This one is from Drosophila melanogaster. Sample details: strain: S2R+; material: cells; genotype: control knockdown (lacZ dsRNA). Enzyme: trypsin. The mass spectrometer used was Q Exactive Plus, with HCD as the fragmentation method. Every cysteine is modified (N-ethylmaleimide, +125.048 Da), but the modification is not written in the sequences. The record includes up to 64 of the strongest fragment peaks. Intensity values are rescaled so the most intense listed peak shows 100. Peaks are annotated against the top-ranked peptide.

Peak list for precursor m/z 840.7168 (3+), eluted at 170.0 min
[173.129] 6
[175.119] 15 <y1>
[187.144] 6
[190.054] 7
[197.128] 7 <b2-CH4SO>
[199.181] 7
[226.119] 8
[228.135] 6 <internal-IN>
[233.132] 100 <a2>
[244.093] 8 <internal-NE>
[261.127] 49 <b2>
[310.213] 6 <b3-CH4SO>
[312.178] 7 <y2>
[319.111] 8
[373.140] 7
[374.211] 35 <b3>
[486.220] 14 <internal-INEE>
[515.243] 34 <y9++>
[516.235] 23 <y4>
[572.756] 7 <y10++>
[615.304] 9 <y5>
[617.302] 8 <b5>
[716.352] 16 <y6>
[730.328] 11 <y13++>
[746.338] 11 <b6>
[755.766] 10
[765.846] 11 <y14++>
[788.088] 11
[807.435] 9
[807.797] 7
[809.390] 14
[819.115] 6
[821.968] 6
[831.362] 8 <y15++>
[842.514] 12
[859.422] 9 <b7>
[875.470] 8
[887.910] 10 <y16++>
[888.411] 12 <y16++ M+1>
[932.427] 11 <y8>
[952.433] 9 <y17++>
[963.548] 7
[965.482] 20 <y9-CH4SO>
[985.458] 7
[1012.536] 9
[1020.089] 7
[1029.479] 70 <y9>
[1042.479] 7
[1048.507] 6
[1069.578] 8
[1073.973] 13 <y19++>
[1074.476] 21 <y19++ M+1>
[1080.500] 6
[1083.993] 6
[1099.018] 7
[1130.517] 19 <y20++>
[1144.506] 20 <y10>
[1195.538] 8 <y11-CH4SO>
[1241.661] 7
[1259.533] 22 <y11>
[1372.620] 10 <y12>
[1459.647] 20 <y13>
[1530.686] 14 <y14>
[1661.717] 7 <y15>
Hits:
  M(+15.99)IINEELMASLDDPSETVGM(+15.99)HR (prob. 99%)
Modifications: oxidation on M1 and oxidation on M20; Bond coverage: 17 of 21; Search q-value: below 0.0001; Protein: Eukaryotic translation initiation factor 3 subunit C (eIF3c, A1ZAX1); Taxon: Drosophila melanogaster; Neutral mass: 2519.129 Da